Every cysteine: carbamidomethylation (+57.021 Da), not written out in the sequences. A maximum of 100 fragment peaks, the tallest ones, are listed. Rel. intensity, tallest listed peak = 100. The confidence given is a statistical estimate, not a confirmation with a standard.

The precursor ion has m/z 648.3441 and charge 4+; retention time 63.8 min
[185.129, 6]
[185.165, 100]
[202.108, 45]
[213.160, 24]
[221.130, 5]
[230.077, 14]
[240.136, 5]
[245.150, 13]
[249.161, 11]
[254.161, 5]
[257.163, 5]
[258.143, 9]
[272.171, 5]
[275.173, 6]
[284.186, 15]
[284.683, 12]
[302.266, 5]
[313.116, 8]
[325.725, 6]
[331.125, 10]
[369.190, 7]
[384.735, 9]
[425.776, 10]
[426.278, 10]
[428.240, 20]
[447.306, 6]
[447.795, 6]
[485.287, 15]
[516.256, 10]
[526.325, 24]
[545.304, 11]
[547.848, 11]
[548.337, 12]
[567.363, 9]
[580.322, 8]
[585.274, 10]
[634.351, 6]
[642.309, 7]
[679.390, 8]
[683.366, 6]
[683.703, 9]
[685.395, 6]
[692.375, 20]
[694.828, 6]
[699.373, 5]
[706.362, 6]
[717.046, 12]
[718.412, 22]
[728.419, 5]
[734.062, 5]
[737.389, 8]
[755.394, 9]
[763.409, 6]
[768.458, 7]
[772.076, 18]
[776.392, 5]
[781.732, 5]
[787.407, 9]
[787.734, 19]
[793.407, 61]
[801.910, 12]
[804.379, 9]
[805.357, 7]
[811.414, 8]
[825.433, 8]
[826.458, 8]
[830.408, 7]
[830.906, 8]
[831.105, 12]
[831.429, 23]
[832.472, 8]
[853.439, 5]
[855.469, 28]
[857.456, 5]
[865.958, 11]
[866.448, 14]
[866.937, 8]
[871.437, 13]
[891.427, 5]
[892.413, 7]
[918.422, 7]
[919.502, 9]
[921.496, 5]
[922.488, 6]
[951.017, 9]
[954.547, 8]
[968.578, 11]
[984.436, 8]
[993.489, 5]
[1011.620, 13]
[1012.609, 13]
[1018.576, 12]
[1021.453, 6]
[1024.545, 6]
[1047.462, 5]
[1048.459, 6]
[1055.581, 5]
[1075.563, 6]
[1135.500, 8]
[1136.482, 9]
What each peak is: a2 at 185.165, y22^3+ at 793.407, y8 at 855.469, b2 at 213.160, y7 at 718.412, y8^2+ at 428.240, y20^3+ at 717.046, y15^2+ at 801.910, y23^3+ at 831.105, y16^2+ at 865.958, internal NDT at 331.125, y21^3+ at 755.394, y18^2+ at 951.017, y2-NH3 at 258.143, y19^3+ iso1 at 683.703, y9 at 954.547, internal NDT-H2O at 313.116, y14^2+ at 737.389, y18^3+ at 634.351, y19^3+ at 683.366, y19^2+ at 1024.545, y17^2+ at 922.488, y2 at 275.173, y16-NH3^2+ at 857.456, y2-H2O at 257.163, y10 at 1055.581
Suggested sequence: VINDTFGLKEGLM(ox)TTVHAVTATQK, probability 99%
Modified residues: oxidation on M13
Molecular formula: C113H188N30O37S
Bond coverage: 15 of 23
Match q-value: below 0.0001
Measured neutral mass: 2589.347 Da
Residues the ladder does not order: G11-T14, A18-T22, Q23-K24

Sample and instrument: Sampled organism(s): Ectocarpus siliculosus. Conditions of this sample: strain: Ec32; material: histones from isolated nuclei; extract: acid-extracted histones, SDS-PAGE gel band, protease digest. Proteins were digested with trypsin. Precursors were fragmented using HCD; instrument: Q Exactive HF-X.